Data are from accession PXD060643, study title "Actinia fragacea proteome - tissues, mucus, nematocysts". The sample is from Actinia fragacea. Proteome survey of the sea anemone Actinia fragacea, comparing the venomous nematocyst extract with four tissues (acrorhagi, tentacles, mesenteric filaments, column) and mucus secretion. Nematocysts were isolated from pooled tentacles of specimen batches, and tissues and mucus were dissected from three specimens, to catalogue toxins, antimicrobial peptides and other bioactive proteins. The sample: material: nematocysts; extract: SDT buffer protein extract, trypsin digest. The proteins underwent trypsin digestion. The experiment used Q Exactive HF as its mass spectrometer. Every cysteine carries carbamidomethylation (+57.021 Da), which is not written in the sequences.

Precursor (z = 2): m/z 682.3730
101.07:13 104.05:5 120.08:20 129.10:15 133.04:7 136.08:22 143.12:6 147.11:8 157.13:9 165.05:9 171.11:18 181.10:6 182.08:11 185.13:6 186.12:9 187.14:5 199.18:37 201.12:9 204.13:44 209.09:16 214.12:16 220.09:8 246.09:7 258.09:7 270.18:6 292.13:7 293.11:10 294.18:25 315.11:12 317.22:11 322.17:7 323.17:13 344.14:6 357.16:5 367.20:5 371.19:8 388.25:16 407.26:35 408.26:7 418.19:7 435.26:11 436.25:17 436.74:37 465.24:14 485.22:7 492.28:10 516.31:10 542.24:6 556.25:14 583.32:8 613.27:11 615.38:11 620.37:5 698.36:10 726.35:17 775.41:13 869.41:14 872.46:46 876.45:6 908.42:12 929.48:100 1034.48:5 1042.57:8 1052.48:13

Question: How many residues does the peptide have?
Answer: Residues: 13.

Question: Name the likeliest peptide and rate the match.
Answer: [Gln->pyro-Glu]-QPIIGPCVQAIGK
Estimated probability: 0.99

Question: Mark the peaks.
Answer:
147.11	y1
204.13	y2
317.22	y3
388.25	y4
516.31	y5
615.38	y6
775.41	y7
872.46	y8
436.74	y8++
929.48	y9
465.24	y9++
1042.57	y10
209.09	b2
322.17	b3
435.26	b4
492.28	b5
129.10	y1-H2O
186.12	y2-H2O
181.10	a2
294.18	a3
407.26	a4
143.12	int. IG-CO
157.13	int. AI-CO
171.11	int. IG
185.13	int. AI
258.09	int. PC
315.11	int. GPC
357.16	int. PCV
485.22	int. PCVQ
556.25	int. PCVQA
101.07	immonium Q
133.04	immonium C(cam)